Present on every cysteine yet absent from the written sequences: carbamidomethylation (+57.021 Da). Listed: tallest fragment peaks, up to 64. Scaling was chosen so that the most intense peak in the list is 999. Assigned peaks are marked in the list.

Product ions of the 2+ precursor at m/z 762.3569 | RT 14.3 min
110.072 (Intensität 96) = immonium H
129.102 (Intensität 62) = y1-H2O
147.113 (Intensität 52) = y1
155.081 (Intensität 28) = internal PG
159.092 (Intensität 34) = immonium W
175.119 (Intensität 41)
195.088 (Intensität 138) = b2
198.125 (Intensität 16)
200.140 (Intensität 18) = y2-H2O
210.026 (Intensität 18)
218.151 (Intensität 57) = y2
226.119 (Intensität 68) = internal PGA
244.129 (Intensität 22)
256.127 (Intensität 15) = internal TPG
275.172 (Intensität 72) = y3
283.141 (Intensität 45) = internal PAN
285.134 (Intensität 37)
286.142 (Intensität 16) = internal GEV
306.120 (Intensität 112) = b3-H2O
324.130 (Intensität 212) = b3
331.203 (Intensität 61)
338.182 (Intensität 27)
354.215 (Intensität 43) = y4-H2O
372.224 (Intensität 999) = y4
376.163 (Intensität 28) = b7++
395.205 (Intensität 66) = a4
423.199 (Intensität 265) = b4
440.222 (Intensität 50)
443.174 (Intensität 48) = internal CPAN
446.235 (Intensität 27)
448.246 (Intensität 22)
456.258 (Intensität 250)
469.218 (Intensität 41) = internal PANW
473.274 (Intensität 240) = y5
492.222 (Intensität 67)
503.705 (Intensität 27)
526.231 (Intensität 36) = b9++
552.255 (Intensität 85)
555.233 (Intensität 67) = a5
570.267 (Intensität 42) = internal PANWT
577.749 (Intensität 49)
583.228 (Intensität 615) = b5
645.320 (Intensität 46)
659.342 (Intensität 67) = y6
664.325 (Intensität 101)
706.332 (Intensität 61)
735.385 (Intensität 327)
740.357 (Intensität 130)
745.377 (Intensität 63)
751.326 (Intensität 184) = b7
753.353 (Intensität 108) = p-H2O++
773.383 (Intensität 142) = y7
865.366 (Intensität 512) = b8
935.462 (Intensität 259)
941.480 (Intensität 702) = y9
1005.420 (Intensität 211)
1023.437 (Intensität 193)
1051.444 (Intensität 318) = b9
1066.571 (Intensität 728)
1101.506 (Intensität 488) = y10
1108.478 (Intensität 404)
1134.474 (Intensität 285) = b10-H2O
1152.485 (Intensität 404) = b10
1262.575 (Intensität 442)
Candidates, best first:
  HGEVCPANWTPGAK (prob. 0.99)
Molecular formula: C66H98N20O20S; Monoisotopic mass: 1522.6987 Da; Bond coverage: 11 of 13; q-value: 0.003; Protein match: Peroxiredoxin (PPAR00522_LOCUS22015, A0A7S0YR55); Specificity: one end was not made by the enzyme; Order not fixed by the main ion series: H1-G2, P6-A7

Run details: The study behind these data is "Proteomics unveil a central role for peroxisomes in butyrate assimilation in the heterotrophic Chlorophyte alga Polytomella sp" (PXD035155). Organism of origin: Polytomella sp. SAG 198.80. Conditions of this sample: strain: SAG 198.80; material: cells; medium: HBP medium with butyrate (1 gC/L); time: exponential growth phase. Protease: trypsin. Measurements were performed with Q Exactive HF as the instrument.